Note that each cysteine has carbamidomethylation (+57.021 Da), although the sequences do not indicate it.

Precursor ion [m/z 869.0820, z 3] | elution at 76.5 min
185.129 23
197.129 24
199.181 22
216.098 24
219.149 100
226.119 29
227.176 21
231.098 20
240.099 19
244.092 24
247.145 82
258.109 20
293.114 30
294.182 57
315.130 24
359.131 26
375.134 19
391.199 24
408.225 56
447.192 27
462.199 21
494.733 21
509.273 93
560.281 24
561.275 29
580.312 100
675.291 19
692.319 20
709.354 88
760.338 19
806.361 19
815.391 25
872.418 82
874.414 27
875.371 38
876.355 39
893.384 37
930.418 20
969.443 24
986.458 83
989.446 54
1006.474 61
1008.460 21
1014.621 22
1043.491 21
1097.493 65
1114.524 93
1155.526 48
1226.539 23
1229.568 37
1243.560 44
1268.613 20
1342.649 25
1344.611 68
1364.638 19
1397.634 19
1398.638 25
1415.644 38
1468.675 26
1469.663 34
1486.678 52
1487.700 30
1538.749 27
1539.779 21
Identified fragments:
mz,ion
294.18,y2
408.23,y3
509.27,y4
580.31,y5
709.35,y6
872.42,y7
986.46,y8
1114.52,y9
1243.56,y10
1344.61,y11
1415.64,y12
1486.68,y13
247.15,b2
561.28,b5
806.36,b7
893.38,b8
1006.47,b9
391.20,y3-NH3
969.44,y8-NH3
1097.49,y9-NH3
1226.54,y10-NH3
1397.63,y12-H2O
1398.64,y12-NH3
1468.68,y13-H2O
1469.66,y13-NH3
675.29,b6-NH3
875.37,b8-H2O
876.36,b8-NH3
989.45,b9-NH3
219.15,a2
185.13,IA internal
199.18,LI-CO internal
216.10,TN internal
227.18,LI internal
231.10,TE internal
240.10,EQ-H2O internal
244.09,NE internal
258.11,EQ internal
293.11,YE internal
315.13,ANE internal
375.13,NEM internal
462.20,FANE internal
Assignment: VFANEMNSLIAATEQNYEATNFK (prob. 0.99)
PTMs: none
Formula: C114H173N29O39S
Calculated monoisotopic mass: 2604.2166 Da
Measured neutral mass: 2604.224 Da

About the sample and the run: The protease here was trypsin. Which fragmentation method? HCD.